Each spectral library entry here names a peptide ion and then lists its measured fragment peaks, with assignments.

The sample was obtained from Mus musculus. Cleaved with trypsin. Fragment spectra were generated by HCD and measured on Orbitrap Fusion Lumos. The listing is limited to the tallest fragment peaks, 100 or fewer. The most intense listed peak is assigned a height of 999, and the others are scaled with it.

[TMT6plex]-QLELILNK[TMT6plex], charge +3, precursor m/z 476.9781
157.1255 10
178.2000 20
199.1806 21
230.1702 175 intact tag
313.2440 11
330.2342 37 a1
330.2706 11
358.2292 180 b1
376.2761 156 y1
443.3183 31 a2
471.3132 200 b2
473.2925 82 y2-NH3
490.3190 457 y2
501.2875 30
572.3610 111 a3
586.3769 24 y3-NH3
599.3541 13
600.3559 999 b3
603.4028 319 y3
685.4447 97 a4
713.4396 574 b4
716.4868 33 y4
798.5287 28 a5
826.5233 102 b5
Assignment confidence: 0.99

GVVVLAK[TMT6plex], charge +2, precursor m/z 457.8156
157.0973 216 b2
157.1337 11 int(LA-CO)
171.1494 178 int(VV-CO)
176.1599 12
178.2047 18
183.1493 24
185.1286 11 int(LA)
185.1650 76 int(VL-CO)
199.1444 77 int(VV)
211.1444 153
213.1600 34 int(VL)
225.1601 29
230.1705 173 intact tag
256.1659 422 b3
270.1817 59
324.2287 26
327.2032 16
327.2396 26 a4
331.2549 12
341.2188 12
341.2552 25
355.2346 30 b4
369.2503 21
376.2764 468 y1
447.2955 14
447.3135 999 y2
542.3873 14 y3-H2O
560.3976 845 y3
659.4659 309 y4
758.5341 37 y5
Assignment confidence: 0.98

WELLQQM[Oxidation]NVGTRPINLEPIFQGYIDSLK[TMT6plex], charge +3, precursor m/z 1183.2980
120.0807 100 imm(F)
159.0916 226 imm(W)
165.1022 42
170.0599 91
178.1991 232
178.2059 186
183.1490 242 int(PI-CO)
198.1277 48
199.1803 78 int(LL-CO)
211.1441 191 int(PI)
212.1029 36
216.1019 187
225.1022 63
227.1756 57 int(LL)
230.1701 301 intact tag
239.1134 45
240.0981 40
242.1498 60 int(LQ)
243.1337 55 int(EL)
257.1245 42 int(QQ)
271.1077 35
276.1343 86 int(FQ)
288.1344 159 a2
298.1396 42
299.1027 124
316.1292 882 b2
325.1874 57 int(PIN)
333.1555 60 int(FQG)
355.2343 44 int(LLQ)
358.2130 77 int(PIF)
370.2089 36 int(LQQ)
376.2758 572 y1
384.1917 75
412.1868 59
429.2133 338 b3
486.2713 79 int(PIFQ)
489.3600 243 y2
542.2979 52 b4
567.3148 40 int(PINLE)
576.3920 999 y3
670.3564 40 b5
673.4077 39 y4-H2O
678.3596 41
691.4188 708 y4
706.3559 41 int(PIFQGY)
804.5029 425 y5
853.4875 66
881.4836 182
967.5656 275 y6
978.5353 37
980.5482 45
1006.5764 63 y7-H2O
1024.5872 775 y7
1077.5731 37
1091.6187 35
1094.5935 64
1117.1348 70
1134.6333 67 y8-H2O
1135.6213 187 y8-NH3
1152.6460 217 y8
1177.6301 37 parent-NH3+++
1195.6674 159 y19++
1245.7036 67
1264.6781 42
1277.7023 62
1299.7139 354 y9
1302.2207 46 y21++
1302.7244 121 y21++ 13C
1305.6913 88
1343.7402 84
1344.2423 199
1365.7463 46
1369.6893 55
1399.2582 74
1405.7590 49
1407.7684 60
1408.2723 203
1408.7429 46
1412.7969 45 y10
1416.7236 39
1433.7502 61
1463.2902 83
1471.8003 62
1472.3002 168
1487.8342 39
1492.8230 37 y11-NH3
1497.7458 56
1504.3052 37
1509.8499 351 y11
1519.8381 40
1528.8431 93
1546.8352 40
1585.3822 41
1590.8677 45
1611.8386 36
1639.8934 37
1814.9473 45
1947.0371 51
1948.0427 90
1975.0336 73 b17-CH4SO
Assignment confidence: 0.99

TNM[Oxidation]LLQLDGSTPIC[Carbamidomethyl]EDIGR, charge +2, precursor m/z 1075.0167
133.8395 26
138.0547 43
158.0922 31 y1-NH3
169.1334 23
175.1187 110 y1
178.1985 80
178.2052 132
181.0605 23
183.1490 39 int(PI-CO)
197.1281 23
198.0871 41 b2-H2O
199.0711 28 b2-NH3
211.1439 22 int(PI)
215.1138 34 y2-NH3
216.0976 225 b2
230.1699 45
232.1400 124 y2
233.1314 108 int(M[Oxidation]L-CO)
242.1496 31 int(LQ)
261.1265 87 int(M[Oxidation]L)
262.0854 103 int(NM[Oxidation])
271.1397 35
272.0697 32 int(C[Carbamidomethyl]E-H2O)
281.1242 28
290.0803 71 int(C[Carbamidomethyl]E)
299.1348 105 b3-CH4SO
310.2121 30
311.1715 33
328.1981 26 y3-NH3
345.1227 59 b3-H2O
345.2243 519 y3
346.1064 89 b3-NH3
355.2339 33 int(LLQ)
357.1590 22
358.1427 22
363.1332 497 b3
367.1975 79
371.1743 42 int(PIC[Carbamidomethyl])
374.2105 62 int(M[Oxidation]LL)
375.1694 72 int(NM[Oxidation]L)
376.2754 29
385.1539 25 int(IC[Carbamidomethyl]E-H2O)
395.1926 31
403.1640 31 int(IC[Carbamidomethyl]E)
405.1072 108 int(C[Carbamidomethyl]ED)
412.2194 33 b4-CH4SO
431.1958 112
443.2251 22 y4-NH3
448.2220 55 a4
458.2063 48 b4-H2O
459.1907 41 b4-NH3
460.2516 136 y4
474.1653 27
476.2170 141 b4
480.2815 31
488.2549 34 int(NM[Oxidation]LL)
490.1973 25
497.3074 29
500.2173 48 int(PIC[Carbamidomethyl]E)
508.2769 29
518.1916 41 int(IC[Carbamidomethyl]ED)
525.3031 51 b5-CH4SO
544.2795 33
561.3071 35 a5
569.2397 23
571.2884 37 b5-H2O
572.2741 23 b5-NH3
589.2970 101 b5
615.2441 157 int(PIC[Carbamidomethyl]ED)
700.3336 39 b6-NH3
728.3287 47 int(PIC[Carbamidomethyl]EDI)
732.2981 39 y6-NH3
749.3243 134 y6
862.4080 35 y7
942.4344 65 y8-NH3
959.4607 503 y8
1016.4831 72
1042.4965 23 y9-H2O
1043.0907 33
1060.5093 131 y9
1113.5492 31
1147.5409 107 y10
1160.5372 69
1186.5518 62 y11-H2O
1204.5615 999 y11
1275.5627 26
1301.5789 48 y12-H2O
1302.5632 42 y12-NH3
1319.5895 474 y12
1388.6472 26
1414.6641 34 y13-H2O
1432.6730 391 y13
1516.7048 24
1524.7129 29
1525.6908 31
1542.7209 102 b14-H2O
1543.7050 220 b14-NH3
1560.7307 252 b14
1673.8152 173 y15
1786.9004 43 y16
Assignment confidence: 0.99

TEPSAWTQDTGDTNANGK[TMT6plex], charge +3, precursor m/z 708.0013
140.0706 135
141.0658 44
157.0971 63
158.0925 44
159.0766 48
159.0916 127 imm(W)
167.0815 168
168.0656 58
169.0607 34
178.2039 184
185.0919 208
186.0873 34
189.0870 46
195.0764 46
199.0713 61
202.1189 34
203.1026 397 a2
213.0872 45 b2-H2O
216.0980 84
217.0819 88
229.1665 34
230.1134 117
230.1701 443 intact tag
231.0975 283 b2
238.1185 331 int(PSA-H2O)
244.0928 39
256.0930 62 int(DTG-H2O)
256.1292 273 int(PSA)
258.1239 47
259.0746 67
273.1561 49
274.1035 61 int(DTG)
277.0855 115
296.1239 50
313.2437 66
328.1140 97
339.1662 41
345.1404 95 int(TQD)
357.1405 38
367.1613 38
376.2758 501 y1
378.1332 49
392.1126 186
414.2137 189
433.2973 999 y2
442.2086 122 int(PSAW)
450.1987 38
454.1570 42
463.3078 214
468.2088 60 b5-H2O
472.1667 34
486.2198 47 b5
512.3030 49
513.2870 87
517.1896 34
525.2460 102
530.3137 272 y3-NH3
531.2204 34 int(WTQD)
543.2562 84 int(PSAWT)
547.3403 937 y3
550.3398 621
558.3090 59
600.2249 45
601.3506 98 y4-NH3
604.1904 39
611.3346 34
618.2379 59
618.3771 473 y4
622.2022 73
628.3583 36
644.4005 48
654.2865 35 b6-H2O
663.3702 36
671.3144 39 int(PSAWTQ)
675.2601 39
676.3794 113
681.3801 599
698.3668 90
715.3939 134 y5-NH3
732.4198 213 y5
786.3420 79
794.4636 309
799.4161 35
816.4421 78 y6-NH3
833.4680 87 y6
904.3594 34
909.4903 217
970.4773 34
971.4681 38
988.4909 73 y8-NH3
1005.5150 95 y8
1020.5210 36
1038.5323 189
1059.4395 37
1060.4401 45
1089.5378 48 y9-NH3
1106.5593 35 y9
1121.5697 34
1204.5646 54 y10-NH3
1221.5902 45 y10
Assignment confidence: 0.99